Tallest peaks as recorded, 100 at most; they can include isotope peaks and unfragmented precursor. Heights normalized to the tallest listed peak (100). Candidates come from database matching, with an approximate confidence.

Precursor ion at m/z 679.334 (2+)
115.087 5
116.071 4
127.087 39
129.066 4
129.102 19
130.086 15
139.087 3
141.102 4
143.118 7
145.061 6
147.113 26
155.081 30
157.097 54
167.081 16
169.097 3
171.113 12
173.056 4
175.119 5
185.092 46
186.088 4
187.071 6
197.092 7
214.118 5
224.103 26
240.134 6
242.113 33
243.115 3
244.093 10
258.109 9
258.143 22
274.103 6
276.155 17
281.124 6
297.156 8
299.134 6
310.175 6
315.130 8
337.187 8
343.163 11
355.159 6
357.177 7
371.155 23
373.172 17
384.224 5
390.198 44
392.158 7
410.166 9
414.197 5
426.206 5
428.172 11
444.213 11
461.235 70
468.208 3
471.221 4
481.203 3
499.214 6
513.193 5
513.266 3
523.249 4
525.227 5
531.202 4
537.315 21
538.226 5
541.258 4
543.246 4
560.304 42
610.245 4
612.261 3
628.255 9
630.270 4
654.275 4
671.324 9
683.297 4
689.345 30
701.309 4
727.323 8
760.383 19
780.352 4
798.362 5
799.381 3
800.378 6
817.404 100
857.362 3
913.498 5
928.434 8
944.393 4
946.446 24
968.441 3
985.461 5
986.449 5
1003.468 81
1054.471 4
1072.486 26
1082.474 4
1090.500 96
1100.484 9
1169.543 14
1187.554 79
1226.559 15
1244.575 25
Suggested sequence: LGPSGEGAEVANEK - firm
Chemical formula: C56H92N16O23; Bond coverage: 13 of 13; Observed mass: 1356.653 Da
Identified fragments:
147.113  y1 +K
276.155  y2 +E
390.198  y3 +N
461.235  y4 +A
560.304  y5 +V
689.345  y6 +E
760.383  y7 +A
817.404  y8 +G
946.446  y9 +E
1003.468  y10 +G
1090.500  y11 +S
1187.554  y12 +P
1244.575  y13 +G
171.113  b2 +LG
541.258  b6
798.362  b9 +GAE
129.102  y1-H2O
130.086  y1-NH3
258.143  y2-H2O
373.172  y3-NH3
444.213  y4-NH3
800.378  y8-NH3
928.434  y9-H2O
985.461  y10-H2O
986.449  y10-NH3
1072.486  y11-H2O
1169.543  y12-H2O
1226.559  y13-H2O
337.187  b4-H2O
523.249  b6-H2O
780.352  b9-H2O
143.118  a2
513.266  a6
127.087  int GP-CO
129.066  int GA
145.061  int SG
155.081  int GP
157.097  int PS-CO
167.081  int PS-H2O
185.092  int PS
186.088  int AN
187.071  int GE
224.103  int GPS-H2O
242.113  int GPS
244.093  int NE
258.109  int EGA
274.103  int SGE
299.134  int GPSG
315.130  int ANE
357.177  int GAEV
371.155  int PSGE
414.197  int EVAN
499.214  int PSGEGA
243.115  int GPS+i

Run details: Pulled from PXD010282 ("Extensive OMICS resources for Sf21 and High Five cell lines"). Organisms in this study: Spodoptera frugiperda and Trichoplusia ni. The sample: strain: Sf21; material: cells; extract: tryptic peptides, high pH reversed-phase prefractionated; method: MaxQuant Andromeda peak list, HCD FTMS. Protease used: trypsin. Charge deconvolution was applied to those fragments whose charge was readable.